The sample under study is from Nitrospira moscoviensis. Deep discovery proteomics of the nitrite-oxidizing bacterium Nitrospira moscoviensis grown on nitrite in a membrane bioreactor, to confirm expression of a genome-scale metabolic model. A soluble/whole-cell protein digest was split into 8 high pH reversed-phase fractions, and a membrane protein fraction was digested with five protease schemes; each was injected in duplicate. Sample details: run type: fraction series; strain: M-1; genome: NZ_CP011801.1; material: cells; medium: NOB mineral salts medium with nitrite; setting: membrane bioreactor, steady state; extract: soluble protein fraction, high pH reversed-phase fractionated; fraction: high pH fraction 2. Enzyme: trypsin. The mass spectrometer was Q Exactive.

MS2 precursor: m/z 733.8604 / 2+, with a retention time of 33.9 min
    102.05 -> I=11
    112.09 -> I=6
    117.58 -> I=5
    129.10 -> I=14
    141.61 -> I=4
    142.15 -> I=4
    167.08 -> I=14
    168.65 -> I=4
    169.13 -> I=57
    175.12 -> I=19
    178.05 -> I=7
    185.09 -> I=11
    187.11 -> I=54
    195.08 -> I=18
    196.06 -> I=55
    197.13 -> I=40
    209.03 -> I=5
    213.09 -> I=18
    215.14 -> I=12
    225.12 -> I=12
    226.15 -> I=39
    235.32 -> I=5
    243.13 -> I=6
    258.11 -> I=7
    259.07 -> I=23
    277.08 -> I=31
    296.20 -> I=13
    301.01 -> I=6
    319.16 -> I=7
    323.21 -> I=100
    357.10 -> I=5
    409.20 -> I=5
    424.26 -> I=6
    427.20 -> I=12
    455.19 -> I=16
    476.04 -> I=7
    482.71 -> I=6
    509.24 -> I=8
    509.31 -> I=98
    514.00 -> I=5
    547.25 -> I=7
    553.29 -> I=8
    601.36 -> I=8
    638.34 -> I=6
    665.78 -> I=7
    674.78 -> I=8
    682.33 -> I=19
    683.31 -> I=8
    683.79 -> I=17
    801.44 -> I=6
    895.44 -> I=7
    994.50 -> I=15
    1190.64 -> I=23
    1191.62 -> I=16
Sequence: EM[Oxidation]PVVQEEPPKPA (99%)
Modifications: oxidation on M2
Calculated monoisotopic mass: 1465.7123 Da
Bond coverage: 6 of 12
From protein: Sec-independent protein translocase protein TatA (tatA, A0A0K2G6Z2)
Position in protein: 260-272
Assignments:
    102.05 -> I=11 <a1>
    112.09 -> I=6 <?>
    117.58 -> I=5 <?>
    129.10 -> I=14 <?>
    141.61 -> I=4 <?>
    142.15 -> I=4 <?>
    167.08 -> I=14 <?>
    168.65 -> I=4 <?>
    169.13 -> I=57 <?>
    175.12 -> I=19 <?>
    178.05 -> I=7 <?>
    185.09 -> I=11 <?>
    187.11 -> I=54 <y2>
    195.08 -> I=18 <?>
    196.06 -> I=55 <?>
    197.13 -> I=40 <?>
    209.03 -> I=5 <?>
    213.09 -> I=18 <b2-CH4SO>
    215.14 -> I=12 <?>
    225.12 -> I=12 <?>
    226.15 -> I=39 <?>
    235.32 -> I=5 <?>
    243.13 -> I=6 <?>
    258.11 -> I=7 <?>
    259.07 -> I=23 <b2-H2O>
    277.08 -> I=31 <b2>
    296.20 -> I=13 <internal PVV>
    301.01 -> I=6 <?>
    319.16 -> I=7 <?>
    323.21 -> I=100 <internal PPK>
    357.10 -> I=5 <?>
    409.20 -> I=5 <?>
    424.26 -> I=6 <?>
    427.20 -> I=12 <?>
    455.19 -> I=16 <b4-H2O>
    476.04 -> I=7 <?>
    482.71 -> I=6 <?>
    509.24 -> I=8 <?>
    509.31 -> I=98 <y5>
    514.00 -> I=5 <?>
    547.25 -> I=7 <?>
    553.29 -> I=8 <internal PVVQE>
    601.36 -> I=8 <?>
    638.34 -> I=6 <y6>
    665.78 -> I=7 <?>
    674.78 -> I=8 <?>
    682.33 -> I=19 <b6-H2O>
    683.31 -> I=8 <b6-NH3>
    683.79 -> I=17 <?>
    801.44 -> I=6 <?>
    895.44 -> I=7 <y8>
    994.50 -> I=15 <y9>
    1190.64 -> I=23 <y11>
    1191.62 -> I=16 <?>